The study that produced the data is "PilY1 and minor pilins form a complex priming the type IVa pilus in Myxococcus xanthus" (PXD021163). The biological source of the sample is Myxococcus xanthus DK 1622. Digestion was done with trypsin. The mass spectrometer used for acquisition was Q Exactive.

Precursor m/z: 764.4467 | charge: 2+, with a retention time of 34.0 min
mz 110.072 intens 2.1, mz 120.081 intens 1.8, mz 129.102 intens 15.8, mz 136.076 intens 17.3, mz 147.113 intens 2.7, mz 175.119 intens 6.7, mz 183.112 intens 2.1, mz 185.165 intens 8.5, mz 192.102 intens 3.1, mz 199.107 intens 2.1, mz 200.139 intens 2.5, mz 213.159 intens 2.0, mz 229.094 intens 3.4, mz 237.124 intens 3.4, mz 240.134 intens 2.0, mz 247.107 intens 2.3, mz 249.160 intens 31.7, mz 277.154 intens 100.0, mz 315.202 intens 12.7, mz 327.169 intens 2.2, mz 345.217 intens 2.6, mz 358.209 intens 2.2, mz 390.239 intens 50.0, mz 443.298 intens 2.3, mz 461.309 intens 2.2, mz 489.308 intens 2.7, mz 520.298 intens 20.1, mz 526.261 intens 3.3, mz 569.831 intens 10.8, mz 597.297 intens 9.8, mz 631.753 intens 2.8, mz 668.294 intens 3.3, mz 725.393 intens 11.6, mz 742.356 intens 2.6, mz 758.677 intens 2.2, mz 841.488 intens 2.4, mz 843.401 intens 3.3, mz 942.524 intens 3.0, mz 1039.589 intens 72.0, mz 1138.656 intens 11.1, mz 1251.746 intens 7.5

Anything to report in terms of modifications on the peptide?
No.

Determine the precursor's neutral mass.
Subtract 1.00728 from the m/z and multiply the result by 2: 1526.879 Da.

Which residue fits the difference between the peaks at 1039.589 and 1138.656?
Observed 99.067, residue mass 99.068, matched to valine (V).

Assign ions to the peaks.
129.102 y1-H2O, 136.076 immonium Y, 147.113 y1, 185.165 internal IV-CO, 199.107 internal PT, 200.139 y2-H2O, 213.159 internal IV, 249.160 a2, 277.154 b2, 315.202 y3, 327.169 internal PTQ, 390.239 b3, 443.298 y4, 461.309 a4, 489.308 b4, 520.298 y10++, 526.261 internal PTQQA, 569.831 y11++, 597.297 internal PTQQAA, 841.488 y8, 1039.589 y10, 1138.656 y11, 1251.746 y12

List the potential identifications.
IYIVPTQQAAKPAK
Probability correct: 0.99
Other possibilities: none found

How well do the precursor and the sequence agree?
theoretical_mz=764.4483; error=-2.1 ppm.

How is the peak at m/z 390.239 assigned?
You are looking at b3 at m/z 390.239, which corresponds to the first 3 residues (IYI), charge 1+.

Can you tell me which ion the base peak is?
The peak at m/z 277.154 belongs to b2, i.e. the first 2 residues (IY), charge 1+.

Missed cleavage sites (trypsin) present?
It has none.